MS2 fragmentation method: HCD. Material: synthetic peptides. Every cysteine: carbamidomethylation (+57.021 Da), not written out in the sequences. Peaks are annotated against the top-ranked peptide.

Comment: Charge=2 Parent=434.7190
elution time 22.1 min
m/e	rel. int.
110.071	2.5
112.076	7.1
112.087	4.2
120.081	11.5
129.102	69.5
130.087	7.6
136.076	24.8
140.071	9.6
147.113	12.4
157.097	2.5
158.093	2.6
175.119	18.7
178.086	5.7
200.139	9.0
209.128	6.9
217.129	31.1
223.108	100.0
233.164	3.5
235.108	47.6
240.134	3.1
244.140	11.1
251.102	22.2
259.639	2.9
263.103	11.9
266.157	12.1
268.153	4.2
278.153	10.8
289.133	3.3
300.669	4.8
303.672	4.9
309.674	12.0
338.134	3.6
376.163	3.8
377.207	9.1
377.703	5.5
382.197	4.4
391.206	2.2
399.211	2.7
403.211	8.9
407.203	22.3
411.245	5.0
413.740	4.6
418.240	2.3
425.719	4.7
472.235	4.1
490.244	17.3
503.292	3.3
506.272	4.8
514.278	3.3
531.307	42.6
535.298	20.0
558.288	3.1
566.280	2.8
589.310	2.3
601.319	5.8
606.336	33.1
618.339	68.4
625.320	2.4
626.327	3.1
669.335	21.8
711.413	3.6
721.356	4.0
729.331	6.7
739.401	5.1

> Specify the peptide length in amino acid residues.
Residue count: 7.

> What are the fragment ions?
147.113 y1, 531.307 y4, 266.157 y4^2+, 618.339 y5, 309.674 y5^2+, 391.206 y6^2+, 251.102 b2, 338.134 b3, 129.102 y1-H2O, 130.087 y1-NH3, 514.278 y4-NH3, 300.669 y5-H2O^2+, 382.197 y6-H2O^2+, 223.108 a2, 425.719 precursor-H2O^2+, 472.235 int. SPMR, 112.087 R-NH3 immonium, 136.076 Y immonium

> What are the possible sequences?
SYSPMRK
Est. probability: 0.90

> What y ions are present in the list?
y1, y4, y5 and y6.

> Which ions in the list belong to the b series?
b2 and b3.

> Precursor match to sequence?
The computed m/z is 434.7209; the error is therefore -4.4 ppm.

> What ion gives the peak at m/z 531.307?
At m/z 531.307 the ion is y4, which denotes the last 4 residues (PMRK), charge 1+.